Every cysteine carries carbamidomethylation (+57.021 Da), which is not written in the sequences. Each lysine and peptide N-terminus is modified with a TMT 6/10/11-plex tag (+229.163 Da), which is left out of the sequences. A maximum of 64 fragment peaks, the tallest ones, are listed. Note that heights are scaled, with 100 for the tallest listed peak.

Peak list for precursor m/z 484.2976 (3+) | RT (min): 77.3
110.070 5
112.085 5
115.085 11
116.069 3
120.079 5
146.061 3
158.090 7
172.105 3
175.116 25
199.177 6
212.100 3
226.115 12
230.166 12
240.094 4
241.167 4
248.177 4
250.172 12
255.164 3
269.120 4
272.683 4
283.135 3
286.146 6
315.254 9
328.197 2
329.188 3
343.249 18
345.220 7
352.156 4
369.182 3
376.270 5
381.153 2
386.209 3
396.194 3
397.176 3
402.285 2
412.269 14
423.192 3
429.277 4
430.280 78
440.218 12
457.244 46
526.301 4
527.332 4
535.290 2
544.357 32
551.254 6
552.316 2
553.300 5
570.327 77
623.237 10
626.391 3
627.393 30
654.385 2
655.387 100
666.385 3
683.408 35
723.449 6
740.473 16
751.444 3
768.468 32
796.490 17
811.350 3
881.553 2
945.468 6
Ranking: {"ISPQLLLAT[Dehydrated]QR": 0.90}
Mods: dehydration on T9
Error: -11.1 ppm
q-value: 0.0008
Precursor neutral mass: 1449.871 Da
Residues the ladder does not order: T9-Q10
Peak annotations: {"112.09": "imm(R-NH3)", "158.09": "y1-NH3+", "175.12": "y1+", "212.10": "internal T[Dehydrated]Q", "226.12": "internal PQ", "230.17": "tag ion", "283.14": "internal AT[Dehydrated]Q", "286.15": "y2-NH3+", "315.25": "a1+", "343.25": "b1+", "369.18": "y3-NH3+", "386.21": "y3+", "402.29": "a2+", "412.27": "b2-H2O+", "430.28": "b2+", "440.22": "y4-NH3+", "457.24": "y4+", "527.33": "b3+", "552.32": "y5-H2O+", "553.30": "y5-NH3+", "570.33": "y5+", "627.39": "a4+", "655.39": "b4+", "666.39": "y6-NH3+", "683.41": "y6+", "740.47": "a5+", "751.44": "b5-NH3+", "768.47": "b5+", "796.49": "y7+", "881.55": "b6+"}

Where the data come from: Sample organism: Mus musculus. Recorded for this sample: run type: fraction series; material: striatum; mixed conditions: vehicle + L-dopa and sitagliptin + L-dopa; fraction: fraction 01. Digestion: trypsin. The fragmentation method was HCD, and the measurements were made on Orbitrap Exploris 240.